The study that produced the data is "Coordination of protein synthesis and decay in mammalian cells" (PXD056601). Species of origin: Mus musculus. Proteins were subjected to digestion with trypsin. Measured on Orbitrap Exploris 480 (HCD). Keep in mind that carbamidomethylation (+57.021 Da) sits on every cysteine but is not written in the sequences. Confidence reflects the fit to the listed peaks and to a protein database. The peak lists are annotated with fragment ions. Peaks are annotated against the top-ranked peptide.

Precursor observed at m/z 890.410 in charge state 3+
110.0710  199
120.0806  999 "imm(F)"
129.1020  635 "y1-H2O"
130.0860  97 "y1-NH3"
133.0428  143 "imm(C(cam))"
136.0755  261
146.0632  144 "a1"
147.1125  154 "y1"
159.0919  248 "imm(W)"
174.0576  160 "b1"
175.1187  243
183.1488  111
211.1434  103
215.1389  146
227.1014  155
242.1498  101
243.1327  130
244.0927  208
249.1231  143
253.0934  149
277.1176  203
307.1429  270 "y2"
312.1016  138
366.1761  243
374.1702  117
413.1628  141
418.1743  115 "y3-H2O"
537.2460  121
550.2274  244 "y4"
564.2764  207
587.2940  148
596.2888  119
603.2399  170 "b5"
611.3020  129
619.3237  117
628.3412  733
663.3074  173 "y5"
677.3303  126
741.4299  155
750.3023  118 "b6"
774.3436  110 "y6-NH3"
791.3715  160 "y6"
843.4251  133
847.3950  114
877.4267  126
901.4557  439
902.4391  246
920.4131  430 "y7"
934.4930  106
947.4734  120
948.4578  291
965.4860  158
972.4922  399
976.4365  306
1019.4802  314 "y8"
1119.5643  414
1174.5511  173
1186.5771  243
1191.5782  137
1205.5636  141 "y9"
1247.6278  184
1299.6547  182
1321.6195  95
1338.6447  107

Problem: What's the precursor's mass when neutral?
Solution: (m/z − 1.00728) × 3 = 2668.208 Da.

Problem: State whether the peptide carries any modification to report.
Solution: Yep: acetylation on the N-terminus.

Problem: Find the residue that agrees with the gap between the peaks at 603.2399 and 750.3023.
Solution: Between the peaks lies a gap of 147.0624, matching phenylalanine (F), for which the residue mass is 147.0684.

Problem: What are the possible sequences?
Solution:
1. (+42.01)-MDDKAFTKELDQWVEQLNECK, probability 0.99